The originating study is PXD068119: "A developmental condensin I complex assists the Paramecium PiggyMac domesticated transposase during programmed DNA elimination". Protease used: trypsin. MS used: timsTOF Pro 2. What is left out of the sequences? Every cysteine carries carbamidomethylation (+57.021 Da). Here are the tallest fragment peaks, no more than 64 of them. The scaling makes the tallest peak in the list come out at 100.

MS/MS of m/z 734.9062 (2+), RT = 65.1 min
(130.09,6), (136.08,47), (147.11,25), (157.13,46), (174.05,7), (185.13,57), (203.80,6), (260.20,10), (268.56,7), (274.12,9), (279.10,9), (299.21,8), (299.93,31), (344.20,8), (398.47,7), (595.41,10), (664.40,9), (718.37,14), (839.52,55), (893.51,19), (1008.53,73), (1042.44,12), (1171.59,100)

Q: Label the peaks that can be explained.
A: y1+ +K = 147.11, y2+ +L = 260.20, y5+ +QYL = 664.40, y7+ +TQ = 893.51, y8+ +D = 1008.53, y9+ +Y = 1171.59, b2+ +AL = 185.13, y1-NH3+ = 130.09, a2+ = 157.13, int(YD) = 279.10, imm. Y = 136.08

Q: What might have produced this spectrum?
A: ALIYDTQQYLLK, 99%

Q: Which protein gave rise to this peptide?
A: 40S ribosomal protein S24 (GSPATT00032798001, A0BWM9), residues 104 to 115 (other genes whose proteins hold it: 2).

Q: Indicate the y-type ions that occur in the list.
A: y1, y2, y5, y7, y8 and y9.

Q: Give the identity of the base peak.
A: The ion observed at m/z 1171.59 is y9+. It represents the last 9 residues (YDTQQYLLK), charge 1+.

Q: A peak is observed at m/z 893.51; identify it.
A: m/z 893.51 is labelled y7+, which refers to the last 7 residues (TQQYLLK), charge 1+.